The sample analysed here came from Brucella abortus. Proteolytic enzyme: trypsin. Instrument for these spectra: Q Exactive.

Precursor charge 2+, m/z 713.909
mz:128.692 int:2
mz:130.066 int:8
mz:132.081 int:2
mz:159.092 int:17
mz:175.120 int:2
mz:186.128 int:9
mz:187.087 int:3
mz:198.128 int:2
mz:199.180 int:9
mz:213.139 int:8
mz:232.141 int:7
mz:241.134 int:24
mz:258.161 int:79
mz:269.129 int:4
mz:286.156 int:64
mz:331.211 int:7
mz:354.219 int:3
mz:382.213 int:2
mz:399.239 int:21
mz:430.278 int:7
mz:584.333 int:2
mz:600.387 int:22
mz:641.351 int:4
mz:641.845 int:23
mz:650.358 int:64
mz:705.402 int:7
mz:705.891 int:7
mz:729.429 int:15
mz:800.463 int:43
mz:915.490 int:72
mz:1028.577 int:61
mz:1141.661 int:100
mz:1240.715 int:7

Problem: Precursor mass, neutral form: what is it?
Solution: Multiplying (m/z − 1.00728) by 2 gives a neutral mass of 1425.803 Da.

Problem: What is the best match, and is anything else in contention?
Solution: WVLIDAEGLVVGR (99%)

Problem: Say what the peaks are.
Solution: 175.120: y1 | 232.141: y2 | 331.211: y3 | 430.278: y4 | 600.387: y6 | 729.429: y7 | 800.463: y8 | 915.490: y9 | 1028.577: y10 | 1141.661: y11 | 1240.715: y12 | 286.156: b2 | 399.239: b3 | 258.161: a2 | 705.402: p-NH3 2+ | 159.092: W immonium

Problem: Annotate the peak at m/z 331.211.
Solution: The peak at m/z 331.211 belongs to y3, i.e. the last 3 residues (VGR), charge 1+.

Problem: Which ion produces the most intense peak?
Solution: The identity of the m/z 1141.661 peak is y11: the last 11 residues (LIDAEGLVVGR), charge 1+.